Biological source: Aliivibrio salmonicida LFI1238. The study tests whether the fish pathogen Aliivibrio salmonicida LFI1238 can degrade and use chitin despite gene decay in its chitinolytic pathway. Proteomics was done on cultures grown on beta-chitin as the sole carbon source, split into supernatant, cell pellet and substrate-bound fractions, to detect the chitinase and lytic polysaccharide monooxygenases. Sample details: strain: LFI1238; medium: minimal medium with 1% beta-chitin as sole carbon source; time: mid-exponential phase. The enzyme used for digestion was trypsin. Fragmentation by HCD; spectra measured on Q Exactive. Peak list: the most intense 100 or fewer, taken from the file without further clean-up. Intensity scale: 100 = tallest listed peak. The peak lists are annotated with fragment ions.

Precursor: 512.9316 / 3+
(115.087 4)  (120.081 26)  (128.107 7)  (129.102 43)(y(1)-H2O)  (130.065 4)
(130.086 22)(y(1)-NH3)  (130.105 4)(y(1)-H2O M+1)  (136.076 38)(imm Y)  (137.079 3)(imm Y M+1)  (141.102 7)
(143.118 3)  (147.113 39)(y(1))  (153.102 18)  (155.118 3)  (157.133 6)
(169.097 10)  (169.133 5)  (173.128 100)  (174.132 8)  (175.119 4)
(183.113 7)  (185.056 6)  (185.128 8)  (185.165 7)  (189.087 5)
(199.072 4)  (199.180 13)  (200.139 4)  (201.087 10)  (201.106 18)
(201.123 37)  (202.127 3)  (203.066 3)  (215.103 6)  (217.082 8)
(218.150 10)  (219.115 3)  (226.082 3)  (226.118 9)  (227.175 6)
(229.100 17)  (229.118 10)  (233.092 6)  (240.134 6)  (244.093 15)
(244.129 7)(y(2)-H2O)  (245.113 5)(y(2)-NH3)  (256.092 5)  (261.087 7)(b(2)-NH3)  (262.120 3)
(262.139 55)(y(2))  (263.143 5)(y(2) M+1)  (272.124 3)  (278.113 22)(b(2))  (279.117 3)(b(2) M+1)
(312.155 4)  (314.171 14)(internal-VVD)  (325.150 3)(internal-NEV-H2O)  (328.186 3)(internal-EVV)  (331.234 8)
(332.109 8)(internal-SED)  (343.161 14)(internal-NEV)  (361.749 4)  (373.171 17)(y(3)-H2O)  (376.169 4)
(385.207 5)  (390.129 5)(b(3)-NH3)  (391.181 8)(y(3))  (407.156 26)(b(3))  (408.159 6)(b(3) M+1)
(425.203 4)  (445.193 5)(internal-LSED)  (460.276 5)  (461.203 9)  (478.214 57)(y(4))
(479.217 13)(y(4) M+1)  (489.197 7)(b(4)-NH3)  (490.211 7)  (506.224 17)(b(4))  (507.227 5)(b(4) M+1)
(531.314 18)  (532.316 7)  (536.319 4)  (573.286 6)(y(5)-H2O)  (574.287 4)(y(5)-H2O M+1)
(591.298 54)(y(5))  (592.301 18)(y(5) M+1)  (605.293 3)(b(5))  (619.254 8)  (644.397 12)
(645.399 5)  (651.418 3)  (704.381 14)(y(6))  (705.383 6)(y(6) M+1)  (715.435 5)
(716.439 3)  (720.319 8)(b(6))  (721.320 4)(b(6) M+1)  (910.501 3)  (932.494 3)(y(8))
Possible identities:
- YNEVVDLLLSEDK: very strong, 99%
Modified residues: none | Precursor error: +0.7 ppm | Cleavages seen: 11 of 12 | Protein: Glutamate--tRNA ligase (gltX, B6EJQ3) | Organism: Aliivibrio salmonicida | Measured neutral mass: 1535.773 Da
Looks chimeric with: TVPMFNEALAELAK, 3+, precursor 511.94. Ions: b(2) (201.123), y(2) (218.150), y(3) (331.234), y(4) (460.276), y(5) (531.314), y(6) (644.397), y(7) (715.435)